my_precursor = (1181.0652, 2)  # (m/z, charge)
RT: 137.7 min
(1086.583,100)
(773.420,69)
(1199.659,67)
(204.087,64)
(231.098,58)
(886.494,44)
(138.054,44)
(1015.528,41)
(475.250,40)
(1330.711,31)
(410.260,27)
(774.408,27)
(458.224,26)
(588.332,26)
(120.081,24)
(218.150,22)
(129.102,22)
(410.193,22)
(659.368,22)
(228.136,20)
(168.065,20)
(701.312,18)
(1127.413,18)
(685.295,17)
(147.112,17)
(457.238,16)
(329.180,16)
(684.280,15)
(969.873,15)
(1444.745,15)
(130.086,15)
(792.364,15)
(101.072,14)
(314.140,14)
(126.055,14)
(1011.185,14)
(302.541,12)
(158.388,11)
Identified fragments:
y1 +K	147.112
y2 +A	218.150
y4 +QE	475.250
y5 +L	588.332
y6 +A	659.368
y7 +N	773.420
y8 +I	886.494
y9 +E	1015.528
y10 +A	1086.583
y11 +I	1199.659
y12 +M	1330.711
y13 +N	1444.745
b2 +TE	231.098
b4 +LN	458.224
b6 +NE	701.312
y1-H2O	129.102
y1-NH3	130.086
y3-H2O	329.180
y4-H2O	457.238
b6-NH3	684.280
LN internal	228.136
Q immonium	101.072
Match: TELNNETDNMIAEINALQEAK [99%]
Elemental formula: C97H161N27O39S
Calculated mass: 2360.1166 Da
Error: -0.3 ppm
Bond coverage: 15 of 20
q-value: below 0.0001
Source protein: Tektin (DPMN_034403, A0A9D4M8L3)
Position in protein: 176-196
Measured neutral mass: 2360.116 Da
Order taken from the database: T1-E2, L3-N4, N5-E6, T7-D8, Q18-E19

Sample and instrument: The sample was sourced from Dreissena rostriformis bugensis. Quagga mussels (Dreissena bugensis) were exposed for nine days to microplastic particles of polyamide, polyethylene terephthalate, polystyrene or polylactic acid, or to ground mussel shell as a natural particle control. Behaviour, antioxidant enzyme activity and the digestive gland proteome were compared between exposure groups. The peptides come from proteins digested with trypsin. Instrument for these spectra: Q Exactive HF-X.